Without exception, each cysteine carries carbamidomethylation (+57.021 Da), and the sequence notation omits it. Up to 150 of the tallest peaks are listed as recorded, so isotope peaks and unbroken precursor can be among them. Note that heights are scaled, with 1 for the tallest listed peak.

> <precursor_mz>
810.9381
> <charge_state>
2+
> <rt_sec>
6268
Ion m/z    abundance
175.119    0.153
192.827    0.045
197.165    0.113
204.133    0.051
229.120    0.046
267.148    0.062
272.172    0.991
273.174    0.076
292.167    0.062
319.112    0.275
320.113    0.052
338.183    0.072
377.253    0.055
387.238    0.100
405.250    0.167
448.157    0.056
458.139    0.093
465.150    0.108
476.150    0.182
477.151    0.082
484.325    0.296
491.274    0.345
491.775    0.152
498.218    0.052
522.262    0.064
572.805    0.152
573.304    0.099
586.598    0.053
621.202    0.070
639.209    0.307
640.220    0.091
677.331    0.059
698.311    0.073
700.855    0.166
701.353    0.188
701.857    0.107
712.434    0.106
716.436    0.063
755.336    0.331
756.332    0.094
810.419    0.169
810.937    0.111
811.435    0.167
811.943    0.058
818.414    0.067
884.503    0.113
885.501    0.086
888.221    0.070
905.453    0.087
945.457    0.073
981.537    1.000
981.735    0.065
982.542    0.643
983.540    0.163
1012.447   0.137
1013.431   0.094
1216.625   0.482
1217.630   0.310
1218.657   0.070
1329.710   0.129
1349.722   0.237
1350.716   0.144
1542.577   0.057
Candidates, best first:
1. KYLPTLSVGFQDPR (90%)
Chemical formula: C75H117N19O21
Calculated mass: 1619.8671 Da
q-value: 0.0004
Protein match: Polyamine aminopropyltransferase 1 (speE1, O66473)
Residues: 119-132
Taxon: Aquifex aeolicus
Order not fixed by the main ion series: K1-Y2, P4-L6, V8-D12
Ions assigned:
| m/z | ion |
|---|---|
| 175.119 | y1 |
| 272.172 | y2 |
| 273.174 | y2 iso1 |
| 292.167 | b2 |
| 377.253 | a3 |
| 387.238 | b3-H2O |
| 405.250 | b3 |
| 716.436 | b6 |
| 810.937 | p++ |
| 811.435 | p++ iso1 |
| 811.943 | p++ iso2 |
| 818.414 | y7 |
| 905.453 | y8 |
| 1216.625 | y11 |
| 1217.630 | y11 iso1 |
| 1329.710 | y12 |
| 1349.722 | b12 |
| 1350.716 | b12 iso1 |

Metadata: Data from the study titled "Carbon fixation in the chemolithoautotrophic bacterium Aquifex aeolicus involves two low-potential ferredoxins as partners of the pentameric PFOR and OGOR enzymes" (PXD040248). organism=Aquifex aeolicus. Experimental condition: strain: VF5; material: cells; medium: SME mineral medium with H2/CO2 and thiosulfate; time: late exponential phase; extract: soluble fraction. The digestion used trypsin. Note that the data were acquired on Q Exactive with HCD fragmentation.